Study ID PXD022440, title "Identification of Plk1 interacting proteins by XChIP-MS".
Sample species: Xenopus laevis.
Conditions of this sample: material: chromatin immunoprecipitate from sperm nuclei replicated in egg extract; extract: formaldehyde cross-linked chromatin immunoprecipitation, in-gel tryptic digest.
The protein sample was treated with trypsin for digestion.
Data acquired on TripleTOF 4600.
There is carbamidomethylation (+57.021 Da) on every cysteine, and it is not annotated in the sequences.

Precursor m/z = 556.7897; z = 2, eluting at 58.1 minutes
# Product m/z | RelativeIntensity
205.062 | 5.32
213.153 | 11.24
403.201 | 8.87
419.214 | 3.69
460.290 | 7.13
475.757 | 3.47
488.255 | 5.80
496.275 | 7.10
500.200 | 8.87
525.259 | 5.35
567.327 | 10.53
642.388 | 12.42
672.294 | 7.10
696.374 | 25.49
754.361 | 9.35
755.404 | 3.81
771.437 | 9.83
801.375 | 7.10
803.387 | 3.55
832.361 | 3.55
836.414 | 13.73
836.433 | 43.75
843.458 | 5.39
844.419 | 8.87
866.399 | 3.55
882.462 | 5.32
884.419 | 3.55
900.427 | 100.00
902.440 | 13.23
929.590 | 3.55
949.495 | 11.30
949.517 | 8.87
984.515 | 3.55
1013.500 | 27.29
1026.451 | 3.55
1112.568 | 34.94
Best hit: VLGM(ox)EATTFK
Confidence: fairly high, 90%
Mods: oxidation on M4
Calculated mass: 1111.5583 Da
Precursor mass error: +5.8 ppm
Matched intensity: 45%
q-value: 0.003
Neutral mass: 1111.565 Da
What each peak is: 496.275 = y4, 801.375 = b8-H2O, 836.414 = y8-CH4SO, 900.427 = y8, 949.495 = y9-CH4SO, 1013.500 = y9, 1112.568 = p